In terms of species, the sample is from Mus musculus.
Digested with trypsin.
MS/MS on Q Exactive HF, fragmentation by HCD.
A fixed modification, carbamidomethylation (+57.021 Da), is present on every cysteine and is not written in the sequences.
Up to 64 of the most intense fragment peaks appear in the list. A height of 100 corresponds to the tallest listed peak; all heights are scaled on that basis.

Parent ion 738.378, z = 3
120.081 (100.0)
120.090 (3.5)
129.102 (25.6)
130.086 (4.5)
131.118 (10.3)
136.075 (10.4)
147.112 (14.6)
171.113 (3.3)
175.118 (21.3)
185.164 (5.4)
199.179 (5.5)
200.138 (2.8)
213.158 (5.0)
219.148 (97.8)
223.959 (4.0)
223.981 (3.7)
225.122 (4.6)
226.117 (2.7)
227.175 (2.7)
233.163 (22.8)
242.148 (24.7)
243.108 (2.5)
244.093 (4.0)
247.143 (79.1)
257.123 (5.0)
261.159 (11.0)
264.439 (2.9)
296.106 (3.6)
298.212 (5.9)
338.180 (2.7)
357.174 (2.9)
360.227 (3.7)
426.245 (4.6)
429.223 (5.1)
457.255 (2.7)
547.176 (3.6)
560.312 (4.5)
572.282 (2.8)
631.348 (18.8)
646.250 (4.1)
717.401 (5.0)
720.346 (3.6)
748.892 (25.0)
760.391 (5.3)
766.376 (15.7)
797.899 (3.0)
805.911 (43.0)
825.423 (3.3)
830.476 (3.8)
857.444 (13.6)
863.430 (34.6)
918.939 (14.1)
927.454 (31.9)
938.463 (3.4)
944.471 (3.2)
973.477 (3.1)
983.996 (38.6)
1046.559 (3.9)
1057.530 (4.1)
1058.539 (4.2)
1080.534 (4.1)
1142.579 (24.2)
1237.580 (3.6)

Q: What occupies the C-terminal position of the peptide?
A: Residue: arginine (R).

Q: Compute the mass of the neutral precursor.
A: 2212.112 Da. Working: subtract the proton mass 1.00728 from the m/z, then multiply by 3.

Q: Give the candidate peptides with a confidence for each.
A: VFLQDNPTRPTSPEAGNTLR
Confidence in the match: near certain, 99%

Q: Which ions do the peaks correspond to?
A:
mz,ion
120.08,imm F
219.15,a2
247.14,b2
805.91,y15++
984.00,y18++
863.43,y16++
927.45,y17++
748.89,y14++
242.15,internal-LQ
1142.58,y11
233.16,internal-FL-CO
175.12,y1
631.35,y6
918.94,y17-NH3++
857.44,y8
261.16,internal-FL
760.39,y7
429.22,y8++
560.31,y5
1057.53,y19++
244.09,internal-QD
360.23,b3
944.47,y9
357.17,internal-LQD
243.11,internal-AGN
Another precursor seems to contribute: LLAVAATAPPDAPNR (2+, m/z 738.91): b2 227.18, b3 298.21, y7 766.38, y9 938.46, y11 1080.53